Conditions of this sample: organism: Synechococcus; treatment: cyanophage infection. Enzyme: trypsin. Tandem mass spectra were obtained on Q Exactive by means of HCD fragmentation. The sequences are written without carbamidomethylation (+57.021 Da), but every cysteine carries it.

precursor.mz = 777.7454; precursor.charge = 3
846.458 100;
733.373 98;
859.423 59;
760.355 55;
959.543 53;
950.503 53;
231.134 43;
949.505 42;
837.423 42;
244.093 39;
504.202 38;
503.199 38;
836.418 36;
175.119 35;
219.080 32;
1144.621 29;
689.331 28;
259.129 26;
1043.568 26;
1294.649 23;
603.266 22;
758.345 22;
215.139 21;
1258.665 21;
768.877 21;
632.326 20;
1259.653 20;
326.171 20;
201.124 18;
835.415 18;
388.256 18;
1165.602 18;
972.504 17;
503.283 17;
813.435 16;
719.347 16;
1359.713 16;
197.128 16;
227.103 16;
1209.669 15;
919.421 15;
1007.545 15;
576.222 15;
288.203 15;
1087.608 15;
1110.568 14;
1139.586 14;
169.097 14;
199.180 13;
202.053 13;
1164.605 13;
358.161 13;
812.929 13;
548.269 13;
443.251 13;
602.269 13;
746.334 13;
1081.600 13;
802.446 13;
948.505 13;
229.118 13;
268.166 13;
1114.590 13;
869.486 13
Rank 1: AM(ox)LEDIAVLTNGQLITEDAGLK - high, 99%
Modifications: oxidation on M2 | Theoretical neutral mass: 2330.2039 Da | Explained intensity: 41% | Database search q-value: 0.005 | Observed mass: 2330.214 Da | Order taken from the database: A1-M2, L3-A7, A19-K22
Explained peaks:
219.080	b2
244.093	internal DAG
268.166	b3-CH4SO
358.161	internal LED
388.256	y4
503.283	y5
632.326	y6
733.373	y7
760.355	b7
813.435	y16-NH3++
846.458	y8
859.423	b8
869.486	y17-H2O++
959.543	y9
972.504	b9
1087.608	y10
1144.621	y11
1258.665	y12
1359.713	y13